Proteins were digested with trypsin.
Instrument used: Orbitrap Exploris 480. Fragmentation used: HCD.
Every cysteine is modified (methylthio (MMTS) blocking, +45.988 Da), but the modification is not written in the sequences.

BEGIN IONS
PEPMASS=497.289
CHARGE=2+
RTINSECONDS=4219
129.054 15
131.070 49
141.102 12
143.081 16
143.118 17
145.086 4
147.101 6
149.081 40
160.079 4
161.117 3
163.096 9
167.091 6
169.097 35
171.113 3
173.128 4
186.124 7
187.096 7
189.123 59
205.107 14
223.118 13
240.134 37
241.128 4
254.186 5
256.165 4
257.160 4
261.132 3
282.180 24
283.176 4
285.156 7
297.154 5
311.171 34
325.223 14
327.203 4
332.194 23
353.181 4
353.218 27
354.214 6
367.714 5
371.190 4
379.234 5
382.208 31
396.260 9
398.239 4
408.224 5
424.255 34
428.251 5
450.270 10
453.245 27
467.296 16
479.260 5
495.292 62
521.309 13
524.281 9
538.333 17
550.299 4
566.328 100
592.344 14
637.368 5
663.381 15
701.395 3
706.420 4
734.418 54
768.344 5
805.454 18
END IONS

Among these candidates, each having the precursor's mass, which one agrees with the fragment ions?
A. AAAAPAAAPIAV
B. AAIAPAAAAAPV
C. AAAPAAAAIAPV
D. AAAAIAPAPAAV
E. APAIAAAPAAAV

E
The number of matched b and y ions is 7 for A, 8 for B, 5 for C, 9 for D and 11 for E.

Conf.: confident
What each peak is:
566.33  b7
495.29  b6
189.12  y2
734.42  b9
240.13  b3
169.10  b2
424.26  b5
311.17  int AAAP
353.22  b4
282.18  int PAI
805.45  b10
538.33  a7
143.08  int AA
467.30  a6
663.38  b8
325.22  a4
141.10  a2
396.26  a5
428.25  y5
327.20  int AIAA
706.42  a9
256.17  int AIA
171.11  y2-H2O